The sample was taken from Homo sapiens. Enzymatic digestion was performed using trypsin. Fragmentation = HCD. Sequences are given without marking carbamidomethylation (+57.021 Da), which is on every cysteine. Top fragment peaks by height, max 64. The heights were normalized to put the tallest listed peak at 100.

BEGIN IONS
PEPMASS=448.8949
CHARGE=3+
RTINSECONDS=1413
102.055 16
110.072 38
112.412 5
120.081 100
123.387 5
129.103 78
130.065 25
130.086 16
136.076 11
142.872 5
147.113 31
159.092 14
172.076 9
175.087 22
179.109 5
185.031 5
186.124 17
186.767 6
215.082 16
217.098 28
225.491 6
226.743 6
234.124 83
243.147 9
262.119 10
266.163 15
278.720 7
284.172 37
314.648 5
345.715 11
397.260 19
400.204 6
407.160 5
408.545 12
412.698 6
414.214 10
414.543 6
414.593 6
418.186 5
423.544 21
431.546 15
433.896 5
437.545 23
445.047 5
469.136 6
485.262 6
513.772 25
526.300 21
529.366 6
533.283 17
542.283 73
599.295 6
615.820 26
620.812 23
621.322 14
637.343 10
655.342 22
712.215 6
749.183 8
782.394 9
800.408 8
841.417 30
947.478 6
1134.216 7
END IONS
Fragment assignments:
- imm(E), 102.06
- imm(H), 110.07
- imm(F), 120.08
- y(1)-H2O, 129.10
- y(1)-NH3, 130.09
- y(1), 147.11
- imm(W), 159.09
- int GK, 186.12
- a(2), 234.12
- int GGK, 243.15
- b(2), 262.12
- y(2)-H2O, 266.16
- y(2), 284.17
- y(3), 397.26
- y(6)-NH3^2, 412.70
- y(7)^2, 485.26
- y(8)^2, 513.77
- y(4), 526.30
- y(9)-H2O^2, 533.28
- y(9)^2, 542.28
- y(10)^2, 615.82
- y(5), 655.34
- y(6), 841.42
Leading candidate: NFGGKWEEIHK - 0.99
PTMs: none
Elemental formula: C62H89N17O17
Monoisotopic mass: 1343.6622 Da
Cleavages seen: 10 of 10
Protein match: Sortilin (SORT1, Q99523)
Organism: Homo sapiens
Residues the ladder does not order: none